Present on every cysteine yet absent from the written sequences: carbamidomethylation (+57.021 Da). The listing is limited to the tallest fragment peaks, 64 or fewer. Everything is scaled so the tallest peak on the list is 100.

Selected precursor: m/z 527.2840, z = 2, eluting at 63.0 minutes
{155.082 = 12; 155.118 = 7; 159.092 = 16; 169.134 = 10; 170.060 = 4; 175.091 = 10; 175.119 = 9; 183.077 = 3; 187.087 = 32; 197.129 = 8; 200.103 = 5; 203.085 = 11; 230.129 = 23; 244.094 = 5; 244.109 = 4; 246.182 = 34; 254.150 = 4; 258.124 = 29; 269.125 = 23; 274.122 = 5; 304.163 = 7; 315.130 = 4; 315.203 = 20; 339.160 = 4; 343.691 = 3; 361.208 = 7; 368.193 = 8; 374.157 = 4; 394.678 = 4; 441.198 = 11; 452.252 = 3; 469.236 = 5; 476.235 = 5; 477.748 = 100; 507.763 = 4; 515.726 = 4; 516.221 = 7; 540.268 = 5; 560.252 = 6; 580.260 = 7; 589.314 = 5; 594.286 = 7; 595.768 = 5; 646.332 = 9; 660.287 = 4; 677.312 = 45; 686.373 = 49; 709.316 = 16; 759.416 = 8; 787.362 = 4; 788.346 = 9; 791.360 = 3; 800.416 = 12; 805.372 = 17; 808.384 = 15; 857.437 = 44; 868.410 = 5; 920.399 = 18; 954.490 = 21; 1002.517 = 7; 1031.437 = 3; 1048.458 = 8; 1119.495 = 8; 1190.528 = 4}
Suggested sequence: VPGNPLDDVK
Probability: 99%
Runners-up: none in contention
Mods: none; Elemental formula: C46H76N12O16; Theoretical neutral mass: 1052.5502 Da; Intensity explained: 49%; Backbone bonds with an ion: 8 of 9; Protein's organism: Chlamydomonas reinhardtii; Observed mass: 1052.553 Da
Peak assignments:
{155.082 = 12 (PG internal); 155.118 = 7 (none); 159.092 = 16 (none); 169.134 = 10 (a(2)); 170.060 = 4 (none); 175.091 = 10 (none); 175.119 = 9 (none); 183.077 = 3 (none); 187.087 = 32 (none); 197.129 = 8 (b(2)); 200.103 = 5 (none); 203.085 = 11 (none); 230.129 = 23 (none); 244.094 = 5 (none); 244.109 = 4 (none); 246.182 = 34 (y(2)); 254.150 = 4 (b(3)); 258.124 = 29 (none); 269.125 = 23 (PGN internal); 274.122 = 5 (none); 304.163 = 7 (none); 315.130 = 4 (none); 315.203 = 20 (none); 339.160 = 4 (none); 343.691 = 3 (y(6)++); 361.208 = 7 (y(3)); 368.193 = 8 (b(4)); 374.157 = 4 (none); 394.678 = 4 (none); 441.198 = 11 (PLDD internal); 452.252 = 3 (none); 469.236 = 5 (y(9)-NH3++); 476.235 = 5 (y(4)); 477.748 = 100 (y(9)++); 507.763 = 4 (none); 515.726 = 4 (none); 516.221 = 7 (none); 540.268 = 5 (PLDDV internal); 560.252 = 6 (none); 580.260 = 7 (none); 589.314 = 5 (y(5)); 594.286 = 7 (PGNPLD internal); 595.768 = 5 (none); 646.332 = 9 (none); 660.287 = 4 (none); 677.312 = 45 (none); 686.373 = 49 (y(6)); 709.316 = 16 (none); 759.416 = 8 (none); 787.362 = 4 (none); 788.346 = 9 (none); 791.360 = 3 (b(8)-NH3); 800.416 = 12 (y(7)); 805.372 = 17 (none); 808.384 = 15 (b(8)); 857.437 = 44 (y(8)); 868.410 = 5 (none); 920.399 = 18 (none); 954.490 = 21 (y(9)); 1002.517 = 7 (none); 1031.437 = 3 (none); 1048.458 = 8 (none); 1119.495 = 8 (none); 1190.528 = 4 (none)}

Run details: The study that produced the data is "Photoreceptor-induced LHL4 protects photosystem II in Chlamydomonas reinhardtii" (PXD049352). Taxon: Chlamydomonas reinhardtii. Protein cleavage by trypsin. Data were collected on Orbitrap Exploris 480.